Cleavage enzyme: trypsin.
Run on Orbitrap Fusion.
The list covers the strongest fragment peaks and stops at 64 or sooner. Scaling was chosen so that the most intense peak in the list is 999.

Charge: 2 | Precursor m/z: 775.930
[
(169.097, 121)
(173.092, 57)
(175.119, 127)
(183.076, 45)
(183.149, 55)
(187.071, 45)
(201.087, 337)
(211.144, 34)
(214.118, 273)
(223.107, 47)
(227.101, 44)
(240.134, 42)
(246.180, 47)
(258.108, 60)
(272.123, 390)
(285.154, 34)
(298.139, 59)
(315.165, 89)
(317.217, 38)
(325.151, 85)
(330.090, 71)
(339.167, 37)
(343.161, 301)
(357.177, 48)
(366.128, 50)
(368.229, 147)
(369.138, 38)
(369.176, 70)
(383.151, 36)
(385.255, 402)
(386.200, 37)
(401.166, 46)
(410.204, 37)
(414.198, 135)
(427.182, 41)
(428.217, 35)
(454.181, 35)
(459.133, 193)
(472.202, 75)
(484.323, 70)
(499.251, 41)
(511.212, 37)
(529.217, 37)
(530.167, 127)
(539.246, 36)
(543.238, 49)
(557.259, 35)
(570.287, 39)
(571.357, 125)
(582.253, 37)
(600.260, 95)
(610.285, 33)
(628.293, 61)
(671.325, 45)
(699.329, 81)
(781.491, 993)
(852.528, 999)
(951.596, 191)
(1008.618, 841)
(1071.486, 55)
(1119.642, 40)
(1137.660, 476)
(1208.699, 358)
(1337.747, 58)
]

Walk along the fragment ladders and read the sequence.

The precursor, m/z 775.930 with charge state 2+, has neutral mass 1549.845 Da.

The y series is read from the C-terminus and starts from water plus a proton (19.018):
y1 175.119: +156.101 = R
y3 385.255: +210.136 = possibly L/I + P
y4 484.323: +99.068 = V
y5 571.357: +87.034 = S
y7 781.491: +210.134 = possibly L/I + P
y8 852.528: +71.037 = A
y9 951.596: +99.068 = V
y10 1008.618: +57.022 = G
y11 1137.660: +129.042 = E
y12 1208.699: +71.039 = A
y13 1337.747: +129.048 = E
Spacing between the final y ion and MH+: 213.11 = possibly G + R, or N + V

b series, reading in from the N-terminus, initial value a proton (1.007):
b ion 214.118: +213.111 = possibly G + R, or N + V
b ion 343.161: +129.043 = E
b ion 414.198: +71.037 = A
b ion 543.238: +129.040 = E
b ion 600.260: +57.022 = G
b ion 699.329: +99.069 = V

What the steps support is [gap 213.111]EAEGVA[gap 210.134]SV[gap 210.136]R; they leave the rest open.

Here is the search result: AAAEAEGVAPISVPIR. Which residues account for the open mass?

213.111 = AAA (calculated 213.111)
210.134 = PI (calculated 210.137)
210.136 = PI (calculated 210.137)
The whole peptide comes to 1549.846 Da, against 1549.845 measured.

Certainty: 99%
Annotation: 175.119 = y1; 385.255 = y3; 484.323 = y4; 571.357 = y5; 781.491 = y7; 852.528 = y8; 951.596 = y9; 1008.618 = y10; 1137.660 = y11; 1208.699 = y12; 1337.747 = y13; 214.118 = b3; 343.161 = b4; 414.198 = b5; 543.238 = b6; 600.260 = b7; 699.329 = b8; 368.229 = y3-NH3; 1119.642 = y11-H2O; 325.151 = b4-H2O; 582.253 = b7-H2O; 315.165 = a4; 386.200 = a5; 169.097 = AP internal; 173.092 = AE-CO internal; 183.076 = AE-H2O internal; 183.149 = PI-CO internal; 187.071 = EG internal; 201.087 = AE internal; 211.144 = PI internal; 258.108 = AEG internal; 272.123 = AAE internal; 357.177 = AEGV internal; 401.166 = AEAE internal